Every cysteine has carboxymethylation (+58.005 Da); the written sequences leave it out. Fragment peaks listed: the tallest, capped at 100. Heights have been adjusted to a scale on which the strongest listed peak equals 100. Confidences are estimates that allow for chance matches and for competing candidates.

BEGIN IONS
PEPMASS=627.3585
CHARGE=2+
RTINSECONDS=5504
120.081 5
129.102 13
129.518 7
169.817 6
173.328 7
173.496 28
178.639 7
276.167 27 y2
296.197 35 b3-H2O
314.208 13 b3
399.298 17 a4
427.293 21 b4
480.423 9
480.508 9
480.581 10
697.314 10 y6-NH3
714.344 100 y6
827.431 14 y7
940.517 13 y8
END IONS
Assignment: LTVLIPPEDTR
How sure: 90%
Also possible: none close
Chemical formula: C56H96N14O18; Mass error: -0.2 ppm; Bonds covered: 4 of 10; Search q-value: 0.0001; Source protein: Kin of IRRE-like protein 1 (KIRREL1, Q96J84); Protein positions: 114-124; Species: Homo sapiens; Observed mass: 1252.702 Da; Order taken from the database: L1-V3, P6-D9, T10-R11

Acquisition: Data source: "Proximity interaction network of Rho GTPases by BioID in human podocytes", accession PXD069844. Sample origin: Homo sapiens. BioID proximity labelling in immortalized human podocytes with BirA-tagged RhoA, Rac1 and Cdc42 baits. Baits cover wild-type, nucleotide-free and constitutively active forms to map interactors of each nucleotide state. Protease: trypsin. Recorded on Orbitrap Fusion.